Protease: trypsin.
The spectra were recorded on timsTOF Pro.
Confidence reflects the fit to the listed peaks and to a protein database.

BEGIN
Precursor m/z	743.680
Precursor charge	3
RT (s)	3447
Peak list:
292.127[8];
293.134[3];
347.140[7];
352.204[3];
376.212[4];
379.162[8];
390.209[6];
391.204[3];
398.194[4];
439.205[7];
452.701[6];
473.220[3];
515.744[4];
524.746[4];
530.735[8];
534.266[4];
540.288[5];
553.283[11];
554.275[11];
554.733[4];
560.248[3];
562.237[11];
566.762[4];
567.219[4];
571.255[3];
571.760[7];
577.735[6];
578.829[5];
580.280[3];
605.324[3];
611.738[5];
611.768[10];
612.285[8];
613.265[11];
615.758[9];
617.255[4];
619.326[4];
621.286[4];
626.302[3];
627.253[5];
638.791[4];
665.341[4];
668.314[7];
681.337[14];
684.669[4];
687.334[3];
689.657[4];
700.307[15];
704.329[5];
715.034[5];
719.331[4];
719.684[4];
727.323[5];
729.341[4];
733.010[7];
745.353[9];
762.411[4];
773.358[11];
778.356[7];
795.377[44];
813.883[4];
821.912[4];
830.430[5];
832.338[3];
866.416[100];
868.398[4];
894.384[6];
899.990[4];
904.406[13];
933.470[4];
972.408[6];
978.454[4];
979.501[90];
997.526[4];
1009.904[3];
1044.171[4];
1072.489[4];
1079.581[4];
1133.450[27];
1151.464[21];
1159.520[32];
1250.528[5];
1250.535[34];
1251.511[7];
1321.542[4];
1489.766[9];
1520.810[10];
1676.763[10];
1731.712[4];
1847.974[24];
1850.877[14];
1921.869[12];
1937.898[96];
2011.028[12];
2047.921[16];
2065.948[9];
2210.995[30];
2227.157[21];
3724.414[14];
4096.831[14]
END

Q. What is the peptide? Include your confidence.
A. YQSGSHLMSC[Carbamidomethyl]VLANQYGWK, 0.99

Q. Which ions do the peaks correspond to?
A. 292.127: b2, 347.140: SC[Carbamidomethyl]V internal, 379.162: b3, 390.209: y3, 398.194: y6²⁺, 452.701: b8²⁺, 553.283: y4, 617.255: b11-NH3²⁺, 681.337: y5, 773.358: b7, 778.356: y6-NH3, 795.377: y6, 866.416: y7, 904.406: b8, 979.501: y8, 1133.450: b10-H2O, 1151.464: b10, 1250.528: b11, 1676.763: b15, 1850.877: y16, 1937.898: y17, 2065.948: y18

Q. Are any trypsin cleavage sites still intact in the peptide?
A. No, none.

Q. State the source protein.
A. Ca3427-like PBP 2 domain-containing protein (EDS130_LOCUS36245, A0A815L4H9, Adineta ricciae), residues 121 to 139; number of other genes with the same peptide: 2.